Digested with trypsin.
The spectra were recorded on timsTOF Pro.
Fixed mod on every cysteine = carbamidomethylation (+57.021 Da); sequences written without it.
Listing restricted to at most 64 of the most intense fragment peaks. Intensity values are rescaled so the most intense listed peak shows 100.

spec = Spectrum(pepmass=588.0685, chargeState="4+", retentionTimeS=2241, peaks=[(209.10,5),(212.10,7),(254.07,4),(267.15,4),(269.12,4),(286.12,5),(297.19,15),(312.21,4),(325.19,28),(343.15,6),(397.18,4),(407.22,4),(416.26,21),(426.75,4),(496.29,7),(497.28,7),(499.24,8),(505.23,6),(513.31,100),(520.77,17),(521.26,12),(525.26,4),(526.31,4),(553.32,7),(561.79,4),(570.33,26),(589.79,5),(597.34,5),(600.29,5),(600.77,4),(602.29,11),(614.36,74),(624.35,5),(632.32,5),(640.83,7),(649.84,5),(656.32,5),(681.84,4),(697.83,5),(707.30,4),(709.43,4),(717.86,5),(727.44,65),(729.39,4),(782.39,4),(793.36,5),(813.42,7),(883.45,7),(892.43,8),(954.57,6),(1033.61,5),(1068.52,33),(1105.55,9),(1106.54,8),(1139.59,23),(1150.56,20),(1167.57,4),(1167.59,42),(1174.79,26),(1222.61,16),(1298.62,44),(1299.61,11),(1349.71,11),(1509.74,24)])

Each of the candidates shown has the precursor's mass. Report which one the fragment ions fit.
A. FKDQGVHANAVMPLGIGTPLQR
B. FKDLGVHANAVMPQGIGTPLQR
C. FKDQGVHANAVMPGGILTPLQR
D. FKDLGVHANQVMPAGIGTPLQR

C
Matched ions (b and y): 10 for A, 3 for B, 12 for C and 3 for D.

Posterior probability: 99%
Labelled peaks:
416.26	y3
513.31	y4
614.36	y5
727.44	y6
954.57	y9
526.31	y10^2
883.45	b8
499.24	b9^2
1068.52	b10
1167.59	b11
1298.62	b12
1509.74	b15
496.29	y4-17
709.43	y6-18
1033.61	y10-18
1150.56	b11-17
1139.59	a11
209.10	int HA
212.10	int PGG
286.12	int MPG
325.19	int PGGI